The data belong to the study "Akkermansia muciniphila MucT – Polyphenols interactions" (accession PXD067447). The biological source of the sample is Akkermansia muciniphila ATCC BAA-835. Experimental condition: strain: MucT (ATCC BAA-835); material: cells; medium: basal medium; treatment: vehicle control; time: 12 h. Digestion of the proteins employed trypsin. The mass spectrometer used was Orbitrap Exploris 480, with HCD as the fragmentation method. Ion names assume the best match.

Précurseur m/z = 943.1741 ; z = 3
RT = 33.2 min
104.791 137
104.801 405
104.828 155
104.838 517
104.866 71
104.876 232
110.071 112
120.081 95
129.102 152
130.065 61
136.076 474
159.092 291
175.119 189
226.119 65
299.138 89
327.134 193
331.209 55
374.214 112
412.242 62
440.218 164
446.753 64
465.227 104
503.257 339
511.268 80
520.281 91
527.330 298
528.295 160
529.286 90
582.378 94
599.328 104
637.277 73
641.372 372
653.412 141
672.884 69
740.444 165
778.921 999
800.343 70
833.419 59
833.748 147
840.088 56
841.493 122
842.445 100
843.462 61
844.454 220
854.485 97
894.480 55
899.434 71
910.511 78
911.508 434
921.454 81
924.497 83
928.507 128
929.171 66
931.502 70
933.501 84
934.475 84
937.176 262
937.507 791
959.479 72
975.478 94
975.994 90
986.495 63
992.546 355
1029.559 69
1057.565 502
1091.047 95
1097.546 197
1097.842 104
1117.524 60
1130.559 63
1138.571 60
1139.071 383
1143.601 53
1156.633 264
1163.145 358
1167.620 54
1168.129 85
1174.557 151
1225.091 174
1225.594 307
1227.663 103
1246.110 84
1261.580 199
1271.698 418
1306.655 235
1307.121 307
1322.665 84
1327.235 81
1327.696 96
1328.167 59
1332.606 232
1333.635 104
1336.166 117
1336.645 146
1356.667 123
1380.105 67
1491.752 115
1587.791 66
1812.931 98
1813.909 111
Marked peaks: b13++ = 778.92, parent-NH3+++ = 937.51, immonium Y = 136.08, y12 = 1271.70, b20++ = 1163.15, b17++ = 992.55, y5 = 503.26, parent-H2O+++ = 937.18, y8 = 844.45, y1 = 175.12, b8 = 928.51, y4 = 374.21, immonium H = 110.07, b21++ = 1227.66, immonium F = 120.08, y21++ 13C = 1168.13, y9 = 959.48, b11++ = 672.88, y19++ = 1029.56, y21++ = 1167.62, y11 = 1143.60
Call: LSHRYLTGRFLPDKAIDILDEAGAR (very likely)
Elemental formula: C126H203N37O37; Mass error: -4.8 ppm; Explained intensity: 32%; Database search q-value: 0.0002; Organism: Akkermansia muciniphila; Order taken from the database: L1-R4, Y5-L6, T7-G8, R9-L11, P12-D13, A15-I16, I18-D20, A22-A24